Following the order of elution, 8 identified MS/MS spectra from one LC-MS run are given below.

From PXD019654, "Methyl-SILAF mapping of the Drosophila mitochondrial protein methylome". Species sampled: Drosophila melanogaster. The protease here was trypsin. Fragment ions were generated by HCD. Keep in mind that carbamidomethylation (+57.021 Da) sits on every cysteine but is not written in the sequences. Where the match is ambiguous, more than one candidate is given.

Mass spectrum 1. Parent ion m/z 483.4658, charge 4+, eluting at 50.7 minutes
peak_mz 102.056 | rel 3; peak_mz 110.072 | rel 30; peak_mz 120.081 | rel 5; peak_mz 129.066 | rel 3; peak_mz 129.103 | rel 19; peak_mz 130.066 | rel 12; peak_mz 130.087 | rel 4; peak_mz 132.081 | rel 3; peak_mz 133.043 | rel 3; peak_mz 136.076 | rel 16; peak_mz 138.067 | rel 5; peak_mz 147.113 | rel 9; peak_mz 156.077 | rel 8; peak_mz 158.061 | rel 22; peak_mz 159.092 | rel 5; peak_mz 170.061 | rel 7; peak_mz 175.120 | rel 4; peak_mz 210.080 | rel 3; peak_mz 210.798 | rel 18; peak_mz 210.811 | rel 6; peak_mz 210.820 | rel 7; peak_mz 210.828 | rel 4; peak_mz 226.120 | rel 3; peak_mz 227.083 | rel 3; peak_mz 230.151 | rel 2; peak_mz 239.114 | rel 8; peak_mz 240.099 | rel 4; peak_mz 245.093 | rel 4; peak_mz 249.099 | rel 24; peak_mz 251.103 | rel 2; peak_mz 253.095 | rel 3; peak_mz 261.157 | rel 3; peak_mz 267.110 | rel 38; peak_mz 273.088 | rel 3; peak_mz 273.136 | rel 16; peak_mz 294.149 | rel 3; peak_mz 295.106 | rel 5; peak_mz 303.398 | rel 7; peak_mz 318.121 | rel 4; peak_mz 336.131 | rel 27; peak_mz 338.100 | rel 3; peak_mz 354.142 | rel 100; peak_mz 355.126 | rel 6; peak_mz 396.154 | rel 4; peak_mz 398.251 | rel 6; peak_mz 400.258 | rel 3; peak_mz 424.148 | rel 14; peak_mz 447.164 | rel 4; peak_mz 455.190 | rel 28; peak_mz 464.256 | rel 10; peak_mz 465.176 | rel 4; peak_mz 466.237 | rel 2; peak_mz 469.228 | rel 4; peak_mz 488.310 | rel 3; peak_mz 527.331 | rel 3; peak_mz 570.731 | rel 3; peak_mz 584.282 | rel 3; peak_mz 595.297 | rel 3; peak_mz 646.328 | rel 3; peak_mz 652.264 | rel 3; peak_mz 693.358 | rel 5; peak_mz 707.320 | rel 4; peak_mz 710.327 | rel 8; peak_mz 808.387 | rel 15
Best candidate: TKNWPYCDGSHGEHNK with an M+1 precursor
Confidence: 85%
Intensity explained: 17%; Measured neutral mass: 1929.834 Da (M+1 peak)
Annotated peaks: 110.072 (imm. H), 129.103 (y1-18), 136.076 (imm. Y), 147.113 (y1), 159.092 (imm. W), 130.087 (y1-17), 584.282 (y5), 261.157 (y2), 570.731 (y10^2+), 133.043 (imm. C(cam)), 102.056 (imm. E), 652.264 (y11^2+), 230.151 (b2)

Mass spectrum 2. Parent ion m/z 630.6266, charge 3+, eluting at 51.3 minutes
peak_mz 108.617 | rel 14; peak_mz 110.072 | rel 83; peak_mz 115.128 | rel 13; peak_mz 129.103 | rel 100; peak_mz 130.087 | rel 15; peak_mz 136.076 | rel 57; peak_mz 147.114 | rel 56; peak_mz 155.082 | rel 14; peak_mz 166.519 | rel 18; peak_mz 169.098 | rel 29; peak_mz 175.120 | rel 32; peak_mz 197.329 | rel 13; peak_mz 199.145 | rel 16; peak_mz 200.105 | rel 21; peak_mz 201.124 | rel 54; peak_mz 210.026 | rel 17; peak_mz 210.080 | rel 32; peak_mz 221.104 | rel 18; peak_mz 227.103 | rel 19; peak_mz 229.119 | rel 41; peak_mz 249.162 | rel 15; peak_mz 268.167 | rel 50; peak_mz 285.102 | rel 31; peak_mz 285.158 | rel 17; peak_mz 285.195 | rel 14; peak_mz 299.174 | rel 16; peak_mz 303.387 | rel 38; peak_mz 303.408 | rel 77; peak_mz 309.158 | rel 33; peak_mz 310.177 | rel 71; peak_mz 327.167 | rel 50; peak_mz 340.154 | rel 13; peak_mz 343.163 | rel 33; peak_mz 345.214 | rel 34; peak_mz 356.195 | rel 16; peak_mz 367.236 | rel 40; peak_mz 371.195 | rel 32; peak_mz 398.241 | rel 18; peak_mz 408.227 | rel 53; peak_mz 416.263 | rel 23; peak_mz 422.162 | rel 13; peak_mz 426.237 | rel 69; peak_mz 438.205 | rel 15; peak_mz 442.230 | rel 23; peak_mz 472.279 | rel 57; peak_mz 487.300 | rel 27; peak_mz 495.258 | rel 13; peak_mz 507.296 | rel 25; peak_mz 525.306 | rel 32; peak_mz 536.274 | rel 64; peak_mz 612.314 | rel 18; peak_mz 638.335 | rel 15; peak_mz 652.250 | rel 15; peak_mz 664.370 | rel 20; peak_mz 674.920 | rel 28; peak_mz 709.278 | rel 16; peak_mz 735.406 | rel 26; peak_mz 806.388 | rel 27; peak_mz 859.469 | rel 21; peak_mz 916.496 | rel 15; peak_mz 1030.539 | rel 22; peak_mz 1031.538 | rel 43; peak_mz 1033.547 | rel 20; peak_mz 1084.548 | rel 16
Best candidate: HM[+15.9949]HTEGPGEYAKPEYK
Confidence: 98%
Precursor error: +8.8 ppm; Intensity explained: 33%; Measured neutral mass: 1888.858 Da
Annotated peaks: 129.103 (y1-18), 110.072 (imm. H), 310.177 (y2), 426.237 (int(AKPE)), 536.274 (y4), 136.076 (imm. Y), 147.114 (y1), 285.102 (b2), 735.406 (y6), 664.370 (y5), 221.104 (b2-64), 709.278 (b6), 652.250 (b5), 130.087 (y1-17), 422.162 (b3)

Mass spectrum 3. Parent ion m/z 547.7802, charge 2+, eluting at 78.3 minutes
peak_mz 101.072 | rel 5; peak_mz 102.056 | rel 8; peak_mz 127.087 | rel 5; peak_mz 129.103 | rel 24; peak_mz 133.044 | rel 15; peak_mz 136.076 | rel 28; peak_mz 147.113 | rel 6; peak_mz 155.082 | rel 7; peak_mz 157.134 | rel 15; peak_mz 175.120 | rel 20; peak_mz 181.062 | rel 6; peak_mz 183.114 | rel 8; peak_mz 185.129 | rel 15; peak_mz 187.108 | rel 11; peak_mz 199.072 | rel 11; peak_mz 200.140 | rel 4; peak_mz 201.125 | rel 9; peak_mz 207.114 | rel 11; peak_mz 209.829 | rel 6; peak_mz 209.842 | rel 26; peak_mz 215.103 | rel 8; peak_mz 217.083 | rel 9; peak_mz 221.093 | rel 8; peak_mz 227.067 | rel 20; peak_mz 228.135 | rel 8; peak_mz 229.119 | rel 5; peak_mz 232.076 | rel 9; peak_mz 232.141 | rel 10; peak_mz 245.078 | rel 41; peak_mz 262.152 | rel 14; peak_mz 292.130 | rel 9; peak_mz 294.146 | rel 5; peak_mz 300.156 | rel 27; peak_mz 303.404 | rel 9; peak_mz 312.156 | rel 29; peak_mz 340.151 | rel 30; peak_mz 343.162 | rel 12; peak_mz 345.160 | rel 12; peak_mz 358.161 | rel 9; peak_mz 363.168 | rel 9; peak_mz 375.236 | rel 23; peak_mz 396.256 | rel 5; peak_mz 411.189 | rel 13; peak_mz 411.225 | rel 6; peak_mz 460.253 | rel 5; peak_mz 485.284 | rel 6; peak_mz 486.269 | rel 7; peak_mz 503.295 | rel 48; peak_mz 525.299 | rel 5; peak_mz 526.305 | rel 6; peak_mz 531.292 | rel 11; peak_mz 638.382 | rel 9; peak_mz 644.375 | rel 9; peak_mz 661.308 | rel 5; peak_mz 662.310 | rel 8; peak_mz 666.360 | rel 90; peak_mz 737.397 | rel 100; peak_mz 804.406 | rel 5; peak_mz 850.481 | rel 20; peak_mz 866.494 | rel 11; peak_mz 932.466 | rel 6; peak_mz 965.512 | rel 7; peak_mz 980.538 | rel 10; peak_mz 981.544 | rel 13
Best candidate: EDIAYQLSR
Confidence: 99%
Precursor error: +5.0 ppm; Intensity explained: 63%; Measured neutral mass: 1093.546 Da
Annotated peaks: 737.397 (y6), 666.360 (y5), 503.295 (y4), 245.078 (b2), 340.151 (b3-18), 136.076 (imm. Y), 300.156 (int(DIA)), 375.236 (y3), 227.067 (b2-18), 175.120 (y1), 850.481 (y7), 157.134 (int(IA-28)), 185.129 (int(IA)), 262.152 (y2), 411.189 (b4-18), 363.168 (int(AYQ)), 358.161 (b3), 201.125 (int(LS)), 292.130 (int(YQ)), 217.083 (a2), 183.114 (int(LS-18)), 102.056 (a1), 486.269 (y4-17), 965.512 (y8), 485.284 (y4-18), 101.072 (imm. Q), 229.119 (int(DI))

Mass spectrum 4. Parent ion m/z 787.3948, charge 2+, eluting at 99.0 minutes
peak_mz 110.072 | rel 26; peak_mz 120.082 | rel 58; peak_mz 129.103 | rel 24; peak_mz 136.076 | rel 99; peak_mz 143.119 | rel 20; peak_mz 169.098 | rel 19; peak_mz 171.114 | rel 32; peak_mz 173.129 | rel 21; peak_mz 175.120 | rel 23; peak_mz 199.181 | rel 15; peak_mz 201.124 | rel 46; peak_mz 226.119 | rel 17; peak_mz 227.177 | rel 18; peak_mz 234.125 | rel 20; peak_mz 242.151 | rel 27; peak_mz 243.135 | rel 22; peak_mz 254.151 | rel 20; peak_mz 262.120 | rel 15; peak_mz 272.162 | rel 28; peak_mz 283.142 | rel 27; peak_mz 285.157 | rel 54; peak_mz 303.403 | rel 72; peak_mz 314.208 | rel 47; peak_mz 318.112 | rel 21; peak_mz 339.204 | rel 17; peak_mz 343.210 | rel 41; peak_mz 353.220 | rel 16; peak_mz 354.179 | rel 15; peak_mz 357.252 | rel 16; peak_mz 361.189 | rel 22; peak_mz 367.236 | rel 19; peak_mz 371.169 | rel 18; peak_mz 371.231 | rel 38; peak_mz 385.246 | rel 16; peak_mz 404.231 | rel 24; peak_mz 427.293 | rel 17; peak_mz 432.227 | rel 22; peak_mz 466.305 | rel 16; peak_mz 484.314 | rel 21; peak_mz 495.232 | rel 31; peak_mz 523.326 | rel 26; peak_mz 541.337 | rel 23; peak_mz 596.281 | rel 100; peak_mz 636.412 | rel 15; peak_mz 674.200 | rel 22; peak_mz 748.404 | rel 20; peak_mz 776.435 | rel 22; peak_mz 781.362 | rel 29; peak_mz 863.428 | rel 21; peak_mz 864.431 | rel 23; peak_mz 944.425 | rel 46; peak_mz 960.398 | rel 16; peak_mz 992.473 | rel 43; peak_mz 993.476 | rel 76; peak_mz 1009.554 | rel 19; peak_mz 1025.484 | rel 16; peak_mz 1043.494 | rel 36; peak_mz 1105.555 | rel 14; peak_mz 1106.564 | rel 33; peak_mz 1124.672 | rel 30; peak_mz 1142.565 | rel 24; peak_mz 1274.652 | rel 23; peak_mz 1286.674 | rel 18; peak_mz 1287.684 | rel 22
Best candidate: GINFVVYGQPQGHSA
Confidence: 99%
Precursor error: +4.2 ppm; Intensity explained: 36%; Measured neutral mass: 1572.775 Da
Annotated peaks: 596.281 (y6), 136.076 (imm. Y), 120.082 (imm. F), 285.157 (b3), 944.425 (y9), 1043.494 (y10), 171.114 (b2), 781.362 (y8), 283.142 (int(GQP)), 110.072 (imm. H), 404.231 (a4), 1142.565 (y11), 432.227 (b4), 361.189 (int(NFV)), 143.119 (a2), 371.169 (y4), 1025.484 (y10-18), 354.179 (int(QPQ))

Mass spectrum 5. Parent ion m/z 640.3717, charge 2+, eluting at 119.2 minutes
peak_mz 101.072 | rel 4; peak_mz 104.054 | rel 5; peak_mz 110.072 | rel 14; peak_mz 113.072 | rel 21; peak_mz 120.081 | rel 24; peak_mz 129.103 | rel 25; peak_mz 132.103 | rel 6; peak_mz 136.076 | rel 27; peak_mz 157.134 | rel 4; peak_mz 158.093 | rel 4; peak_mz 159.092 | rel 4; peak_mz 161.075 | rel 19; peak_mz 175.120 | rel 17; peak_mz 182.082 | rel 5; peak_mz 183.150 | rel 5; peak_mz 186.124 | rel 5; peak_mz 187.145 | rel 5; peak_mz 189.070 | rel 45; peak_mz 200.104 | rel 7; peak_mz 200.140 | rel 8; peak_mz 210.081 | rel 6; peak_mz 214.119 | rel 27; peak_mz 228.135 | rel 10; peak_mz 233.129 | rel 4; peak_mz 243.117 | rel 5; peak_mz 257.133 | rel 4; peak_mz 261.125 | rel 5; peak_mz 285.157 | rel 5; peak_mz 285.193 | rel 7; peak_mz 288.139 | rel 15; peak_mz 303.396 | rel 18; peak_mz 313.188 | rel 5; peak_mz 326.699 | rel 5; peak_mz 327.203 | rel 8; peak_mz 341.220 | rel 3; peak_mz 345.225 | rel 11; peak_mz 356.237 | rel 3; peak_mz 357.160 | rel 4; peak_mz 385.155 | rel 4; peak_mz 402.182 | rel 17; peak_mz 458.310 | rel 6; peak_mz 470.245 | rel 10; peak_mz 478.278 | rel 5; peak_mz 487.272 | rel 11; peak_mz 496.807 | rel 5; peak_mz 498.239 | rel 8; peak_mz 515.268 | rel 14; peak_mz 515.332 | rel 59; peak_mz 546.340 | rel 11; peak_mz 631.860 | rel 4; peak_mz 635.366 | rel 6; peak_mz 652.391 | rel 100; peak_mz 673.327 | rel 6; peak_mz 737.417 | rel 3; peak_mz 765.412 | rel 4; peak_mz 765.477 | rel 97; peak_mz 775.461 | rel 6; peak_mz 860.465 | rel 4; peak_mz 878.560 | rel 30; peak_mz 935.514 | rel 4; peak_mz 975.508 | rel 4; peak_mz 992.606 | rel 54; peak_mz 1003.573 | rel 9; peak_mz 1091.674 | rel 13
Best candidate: GMVNILHGIGLR
Confidence: 99%
Precursor error: +4.5 ppm; Intensity explained: 74%; Measured neutral mass: 1278.729 Da
Annotated peaks: 652.391 (y6), 765.477 (y7), 515.332 (y5), 992.606 (y9), 189.070 (b2), 878.560 (y8), 214.119 (int(VN)), 161.075 (a2), 175.120 (y1), 402.182 (b4), 288.139 (b3), 110.072 (imm. H), 515.268 (b5), 1091.674 (y10), 345.225 (y3), 546.340 (y10^2+), 487.272 (a5), 228.135 (int(NI)), 498.239 (b5-17), 327.203 (int(VNI)), 200.140 (int(NI-28)), 458.310 (y4), 635.366 (y6-17), 104.054 (imm. M), 326.699 (y6^2+), 186.124 (int(VN-28)), 496.807 (y9^2+), 478.278 (int(NILH)), 975.508 (b10-17), 765.412 (b7), 631.860 (parent-17^2+), 158.093 (y1-17), 935.514 (b9), 385.155 (b4-17), 737.417 (a7), 341.220 (int(NIL))

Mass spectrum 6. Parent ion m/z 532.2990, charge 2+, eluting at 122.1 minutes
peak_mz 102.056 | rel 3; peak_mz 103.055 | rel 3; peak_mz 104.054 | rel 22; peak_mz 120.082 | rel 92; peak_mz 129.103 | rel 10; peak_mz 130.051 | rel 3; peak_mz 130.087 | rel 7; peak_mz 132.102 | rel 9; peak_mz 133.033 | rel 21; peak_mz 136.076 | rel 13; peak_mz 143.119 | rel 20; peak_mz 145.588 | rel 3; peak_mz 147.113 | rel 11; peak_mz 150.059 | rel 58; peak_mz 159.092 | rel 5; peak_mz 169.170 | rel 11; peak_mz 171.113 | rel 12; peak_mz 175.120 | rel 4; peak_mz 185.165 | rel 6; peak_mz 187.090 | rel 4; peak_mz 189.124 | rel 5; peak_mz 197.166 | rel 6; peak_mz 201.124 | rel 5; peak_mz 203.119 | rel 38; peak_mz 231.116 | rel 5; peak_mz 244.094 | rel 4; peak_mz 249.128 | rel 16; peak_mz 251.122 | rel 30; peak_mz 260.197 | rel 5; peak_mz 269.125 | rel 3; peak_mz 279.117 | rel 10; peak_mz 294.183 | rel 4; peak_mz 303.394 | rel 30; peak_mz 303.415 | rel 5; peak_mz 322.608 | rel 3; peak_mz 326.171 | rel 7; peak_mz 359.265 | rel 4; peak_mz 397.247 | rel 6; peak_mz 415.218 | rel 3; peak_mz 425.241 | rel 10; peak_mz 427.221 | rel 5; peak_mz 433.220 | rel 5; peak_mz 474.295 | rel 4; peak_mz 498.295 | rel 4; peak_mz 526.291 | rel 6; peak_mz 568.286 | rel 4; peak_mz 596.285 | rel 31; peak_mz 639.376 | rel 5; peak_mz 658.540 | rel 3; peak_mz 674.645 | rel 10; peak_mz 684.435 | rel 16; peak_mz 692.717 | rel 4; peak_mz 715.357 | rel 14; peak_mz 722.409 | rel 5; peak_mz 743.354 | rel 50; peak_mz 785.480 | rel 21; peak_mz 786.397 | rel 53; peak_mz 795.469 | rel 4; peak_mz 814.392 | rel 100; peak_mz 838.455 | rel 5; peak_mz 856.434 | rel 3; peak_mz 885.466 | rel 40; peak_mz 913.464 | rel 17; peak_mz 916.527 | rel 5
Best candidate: FMTPLDVIK
Confidence: 99%
Precursor error: +4.8 ppm; Intensity explained: 33%; Measured neutral mass: 1062.583 Da
Annotated peaks: 120.082 (imm. F), 786.397 (b7-18), 251.122 (a2), 104.054 (imm. M), 785.480 (y7), 684.435 (y6), 147.113 (y1), 129.103 (y1-18), 279.117 (b2), 425.241 (int(PLDV)), 326.171 (int(PLD)), 130.087 (y1-17), 916.527 (y8), 427.221 (int(TPLD)), 260.197 (y2), 359.265 (y3), 474.295 (y4)

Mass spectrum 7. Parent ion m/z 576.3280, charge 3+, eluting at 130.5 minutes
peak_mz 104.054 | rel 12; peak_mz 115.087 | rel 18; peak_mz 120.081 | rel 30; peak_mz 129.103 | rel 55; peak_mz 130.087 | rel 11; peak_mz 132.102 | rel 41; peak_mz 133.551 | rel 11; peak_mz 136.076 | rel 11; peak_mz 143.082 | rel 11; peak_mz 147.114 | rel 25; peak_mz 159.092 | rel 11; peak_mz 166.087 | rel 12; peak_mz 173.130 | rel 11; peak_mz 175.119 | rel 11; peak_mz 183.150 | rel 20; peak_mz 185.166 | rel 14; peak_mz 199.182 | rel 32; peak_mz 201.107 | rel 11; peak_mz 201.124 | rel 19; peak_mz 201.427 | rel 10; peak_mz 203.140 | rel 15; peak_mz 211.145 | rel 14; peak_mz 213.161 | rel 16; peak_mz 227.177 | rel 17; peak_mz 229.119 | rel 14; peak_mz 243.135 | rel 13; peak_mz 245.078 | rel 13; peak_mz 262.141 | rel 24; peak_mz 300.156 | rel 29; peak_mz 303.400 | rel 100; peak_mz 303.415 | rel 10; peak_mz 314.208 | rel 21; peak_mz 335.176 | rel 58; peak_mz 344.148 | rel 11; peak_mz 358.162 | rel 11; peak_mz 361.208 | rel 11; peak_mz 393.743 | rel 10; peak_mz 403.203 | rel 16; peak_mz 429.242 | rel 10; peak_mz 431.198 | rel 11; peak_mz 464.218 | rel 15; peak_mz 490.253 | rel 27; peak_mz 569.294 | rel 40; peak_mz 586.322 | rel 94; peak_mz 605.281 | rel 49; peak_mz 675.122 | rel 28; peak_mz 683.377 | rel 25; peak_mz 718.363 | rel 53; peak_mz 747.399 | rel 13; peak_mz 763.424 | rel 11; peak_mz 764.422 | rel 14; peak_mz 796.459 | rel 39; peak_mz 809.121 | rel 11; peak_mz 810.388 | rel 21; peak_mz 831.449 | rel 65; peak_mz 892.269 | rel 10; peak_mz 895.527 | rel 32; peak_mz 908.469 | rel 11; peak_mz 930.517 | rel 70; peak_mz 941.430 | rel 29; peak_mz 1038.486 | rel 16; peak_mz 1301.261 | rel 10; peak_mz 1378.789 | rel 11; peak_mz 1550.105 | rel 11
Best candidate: TKIENPLVLIDEVDK with an M+1 precursor
Confidence: 99%
Intensity explained: 43%; Measured neutral mass: 1725.962 Da (M+1 peak)
Annotated peaks: 586.322 (b5), 930.517 (y8), 831.449 (y7), 129.103 (y1-18), 718.363 (y6), 605.281 (y5), 569.294 (b5-17), 796.459 (b7), 895.527 (b8), 490.253 (y4), 147.114 (y1), 683.377 (b6), 262.141 (y2), 361.208 (y3), 130.087 (y1-17), 344.148 (int(DEV)), 358.162 (int(IDE))

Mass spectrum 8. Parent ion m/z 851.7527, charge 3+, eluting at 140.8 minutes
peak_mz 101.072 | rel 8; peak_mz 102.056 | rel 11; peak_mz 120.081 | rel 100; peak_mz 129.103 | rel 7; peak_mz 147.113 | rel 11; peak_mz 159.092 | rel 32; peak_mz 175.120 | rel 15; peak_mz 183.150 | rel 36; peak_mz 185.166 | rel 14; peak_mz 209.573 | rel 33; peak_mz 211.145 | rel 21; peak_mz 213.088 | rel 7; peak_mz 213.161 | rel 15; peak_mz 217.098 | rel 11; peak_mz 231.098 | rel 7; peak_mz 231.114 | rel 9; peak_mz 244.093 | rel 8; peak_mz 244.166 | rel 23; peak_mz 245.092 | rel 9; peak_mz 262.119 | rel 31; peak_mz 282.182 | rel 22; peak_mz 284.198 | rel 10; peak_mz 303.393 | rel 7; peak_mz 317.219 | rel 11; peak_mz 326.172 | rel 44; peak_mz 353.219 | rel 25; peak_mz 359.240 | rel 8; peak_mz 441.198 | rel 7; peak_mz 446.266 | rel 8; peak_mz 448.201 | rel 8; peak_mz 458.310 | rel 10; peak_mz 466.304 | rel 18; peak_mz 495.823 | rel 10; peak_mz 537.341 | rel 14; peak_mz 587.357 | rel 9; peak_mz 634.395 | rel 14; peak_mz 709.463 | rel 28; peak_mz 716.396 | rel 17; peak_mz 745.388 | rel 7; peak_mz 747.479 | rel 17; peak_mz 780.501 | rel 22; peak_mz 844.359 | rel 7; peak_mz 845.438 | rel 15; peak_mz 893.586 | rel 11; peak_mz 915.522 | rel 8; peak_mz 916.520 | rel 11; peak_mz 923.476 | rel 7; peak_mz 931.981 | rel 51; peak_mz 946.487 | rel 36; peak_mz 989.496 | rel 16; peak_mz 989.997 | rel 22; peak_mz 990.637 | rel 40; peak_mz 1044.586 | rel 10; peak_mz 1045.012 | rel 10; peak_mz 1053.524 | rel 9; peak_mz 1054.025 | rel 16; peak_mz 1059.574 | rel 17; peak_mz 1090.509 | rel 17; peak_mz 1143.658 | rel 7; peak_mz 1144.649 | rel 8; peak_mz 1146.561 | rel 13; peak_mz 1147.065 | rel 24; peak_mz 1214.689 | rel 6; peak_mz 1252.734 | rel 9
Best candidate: FNWQDPLNLESQLTEEEVAIR, carrying a sodium ion in place of a proton (+21.982 Da) at an undetermined site
Confidence: 90%
Measured neutral mass: 2552.236 Da
Annotated peaks: 120.081 (imm. F), 931.981 (y16^2+), 326.172 (int(DPL)), 946.487 (y8), 159.092 (imm. W), 262.119 (b2), 1147.065 (y19^2+ isotope), 989.997 (y17^2+ isotope), 1059.574 (y9), 716.396 (y6), 989.496 (y17^2+), 1054.025 (y18^2+ isotope), 845.438 (y7), 175.120 (y1), 1146.561 (y19^2+), 102.056 (imm. E), 458.310 (y4), 1045.012 (y18-17^2+), 284.198 (int(VAI)), 587.357 (y5), 1053.524 (y18^2+), 245.092 (b2-17), 101.072 (imm. Q), 448.201 (b3), 359.240 (y3), 923.476 (y16-17^2+)